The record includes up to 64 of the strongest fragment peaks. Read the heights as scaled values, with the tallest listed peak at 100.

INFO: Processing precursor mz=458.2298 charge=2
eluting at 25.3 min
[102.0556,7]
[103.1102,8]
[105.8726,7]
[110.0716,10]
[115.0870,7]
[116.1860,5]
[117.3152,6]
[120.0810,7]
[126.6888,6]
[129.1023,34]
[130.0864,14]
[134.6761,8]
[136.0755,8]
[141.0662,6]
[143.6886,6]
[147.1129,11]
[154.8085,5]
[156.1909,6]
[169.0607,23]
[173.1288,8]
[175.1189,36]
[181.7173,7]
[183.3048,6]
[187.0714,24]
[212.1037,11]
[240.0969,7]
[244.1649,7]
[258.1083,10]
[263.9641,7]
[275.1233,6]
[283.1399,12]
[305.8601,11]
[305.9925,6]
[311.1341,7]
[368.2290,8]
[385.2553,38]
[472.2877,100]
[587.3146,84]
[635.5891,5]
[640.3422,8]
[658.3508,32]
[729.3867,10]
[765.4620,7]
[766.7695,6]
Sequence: EGAADSPLR
Estimated confidence: 99%
PTMs: none | Elemental formula: C37H62N12O15 | Error: -0.8 ppm | Intensity explained: 61% | Cleavages seen: 6 of 8 | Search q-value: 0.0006 | Order not fixed by the main ion series: E1-G2, P7-L8
Ions assigned:
175.1189	y1
385.2553	y3
472.2877	y4
587.3146	y5
658.3508	y6
729.3867	y7
187.0714	b2
258.1083	b3
368.2290	y3-NH3
640.3422	y6-H2O
169.0607	b2-H2O
240.0969	b3-H2O
311.1341	b4-H2O
102.0556	a1

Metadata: The sample under study is from Homo sapiens. For digestion, trypsin was used. The data come from Q Exactive HF.